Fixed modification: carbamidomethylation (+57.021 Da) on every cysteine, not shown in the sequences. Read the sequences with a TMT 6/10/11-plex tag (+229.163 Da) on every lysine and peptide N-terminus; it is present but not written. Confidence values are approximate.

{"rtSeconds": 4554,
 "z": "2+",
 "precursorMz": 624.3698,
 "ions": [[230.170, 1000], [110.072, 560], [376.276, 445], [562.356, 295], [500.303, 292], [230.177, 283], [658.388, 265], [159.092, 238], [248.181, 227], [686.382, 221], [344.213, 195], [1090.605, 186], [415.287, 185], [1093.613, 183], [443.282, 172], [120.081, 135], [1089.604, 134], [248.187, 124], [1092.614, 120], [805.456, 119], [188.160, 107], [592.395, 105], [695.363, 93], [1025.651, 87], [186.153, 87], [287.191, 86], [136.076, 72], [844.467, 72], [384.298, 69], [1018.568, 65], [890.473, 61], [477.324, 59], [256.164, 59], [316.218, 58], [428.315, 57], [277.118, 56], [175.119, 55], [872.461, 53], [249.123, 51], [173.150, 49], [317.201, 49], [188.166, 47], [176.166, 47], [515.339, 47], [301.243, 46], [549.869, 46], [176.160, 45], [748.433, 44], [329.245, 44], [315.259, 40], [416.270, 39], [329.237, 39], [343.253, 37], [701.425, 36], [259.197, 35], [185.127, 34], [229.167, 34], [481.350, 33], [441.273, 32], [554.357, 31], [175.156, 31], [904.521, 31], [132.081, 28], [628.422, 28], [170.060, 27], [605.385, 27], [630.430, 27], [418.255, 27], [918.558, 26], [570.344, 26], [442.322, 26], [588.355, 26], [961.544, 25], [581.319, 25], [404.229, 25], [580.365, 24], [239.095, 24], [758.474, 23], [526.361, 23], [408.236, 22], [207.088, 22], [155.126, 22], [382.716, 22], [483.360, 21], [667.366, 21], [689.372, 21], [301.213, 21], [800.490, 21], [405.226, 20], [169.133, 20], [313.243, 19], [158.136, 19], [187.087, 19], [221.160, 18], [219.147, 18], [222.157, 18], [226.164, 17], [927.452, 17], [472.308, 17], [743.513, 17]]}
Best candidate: GGVGWWK
Est. probability: 99%
Modified residues: only the fixed ones | Formula: C55[13C]8H92N12[15N]2O12 | Precursor mass error: +1.8 ppm | Bond coverage: 6 of 6 | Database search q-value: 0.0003 | Protein's organism: Homo sapiens | Order not fixed by the main ion series: none
Fragment annotation: 159.092 (imm. W), 230.170 (whole tag), 259.197 (a1), 287.191 (b1), 316.218 (a2), 344.213 (b2), 376.276 (y1), 415.287 (a3), 443.282 (b3), 472.308 (a4), 500.303 (b4), 562.356 (y2), 658.388 (a5), 686.382 (b5), 748.433 (y3), 805.456 (y4), 844.467 (a6), 872.461 (b6), 904.521 (y5), 961.544 (y6)

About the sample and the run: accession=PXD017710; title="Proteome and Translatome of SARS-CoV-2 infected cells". The sample comes from Homo sapiens. Recorded for this sample: run type: fraction series; material: cells; fraction: 8. Cleaved with trypsin. The instrument was Q Exactive HF, and the fragmentation method was HCD.